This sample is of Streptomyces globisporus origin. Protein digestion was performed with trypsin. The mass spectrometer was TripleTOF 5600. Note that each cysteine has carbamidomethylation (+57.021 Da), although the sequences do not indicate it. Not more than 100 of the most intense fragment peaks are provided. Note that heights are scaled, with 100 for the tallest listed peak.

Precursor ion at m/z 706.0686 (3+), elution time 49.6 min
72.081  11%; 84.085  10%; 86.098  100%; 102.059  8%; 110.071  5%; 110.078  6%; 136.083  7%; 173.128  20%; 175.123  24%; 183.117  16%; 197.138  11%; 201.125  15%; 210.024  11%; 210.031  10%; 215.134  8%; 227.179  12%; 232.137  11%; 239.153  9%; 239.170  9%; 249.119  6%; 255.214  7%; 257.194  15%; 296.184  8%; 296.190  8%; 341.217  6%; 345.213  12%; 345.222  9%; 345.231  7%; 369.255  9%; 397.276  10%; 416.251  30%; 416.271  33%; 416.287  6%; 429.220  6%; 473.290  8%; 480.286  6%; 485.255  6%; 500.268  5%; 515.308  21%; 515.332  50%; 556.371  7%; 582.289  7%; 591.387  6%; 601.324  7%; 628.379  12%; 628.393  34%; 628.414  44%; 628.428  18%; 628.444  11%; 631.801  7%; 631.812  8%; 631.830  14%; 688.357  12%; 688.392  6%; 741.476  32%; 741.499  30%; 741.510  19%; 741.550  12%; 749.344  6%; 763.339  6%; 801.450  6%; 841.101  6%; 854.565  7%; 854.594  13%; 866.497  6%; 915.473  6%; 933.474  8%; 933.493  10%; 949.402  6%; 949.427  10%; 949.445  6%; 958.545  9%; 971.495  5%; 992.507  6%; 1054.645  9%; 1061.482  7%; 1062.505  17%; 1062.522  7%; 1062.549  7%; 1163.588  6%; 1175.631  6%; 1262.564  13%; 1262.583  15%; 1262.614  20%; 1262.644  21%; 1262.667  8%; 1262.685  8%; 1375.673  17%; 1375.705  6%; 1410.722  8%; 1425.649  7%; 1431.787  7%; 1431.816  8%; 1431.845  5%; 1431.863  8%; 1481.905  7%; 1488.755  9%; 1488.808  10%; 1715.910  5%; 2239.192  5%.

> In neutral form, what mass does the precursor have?
In daltons, 2115.184, from (m/z − 1.00728) × 3.

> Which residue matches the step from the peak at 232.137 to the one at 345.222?
It works out to 113.085, which fits leucine or isoleucine (L/I) (residue mass 113.084).

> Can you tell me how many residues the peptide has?
It has 20 residues.

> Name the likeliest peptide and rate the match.
VTLADGKTFEAEILLVAIGR, probability 99%

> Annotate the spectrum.
232.137 is y(2), 345.222 is y(3), 515.332 is y(5), 628.414 is y(6), 741.499 is y(7), 854.594 is y(8), 1054.645 is y(10), 1431.816 is y(13), 866.497 is y(16)²⁺, 958.545 is y(18)²⁺, 201.125 is b(2), 500.268 is b(5), 933.493 is b(9), 1062.549 is b(10), 1262.614 is b(12), 631.812 is b(12)²⁺, 1375.705 is b(13), 688.357 is b(13)²⁺, 1488.808 is b(14), 801.450 is b(15)²⁺, 173.128 is a(2), 341.217 is internal-VAIG, 72.081 is Imm-V, 86.098 is Imm-L/I

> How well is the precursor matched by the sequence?
The error is -4.7 ppm relative to the theoretical m/z of 706.0719.

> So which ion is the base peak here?
The peak at m/z 86.098 is Imm-L/I: the immonium ion of leucine or isoleucine.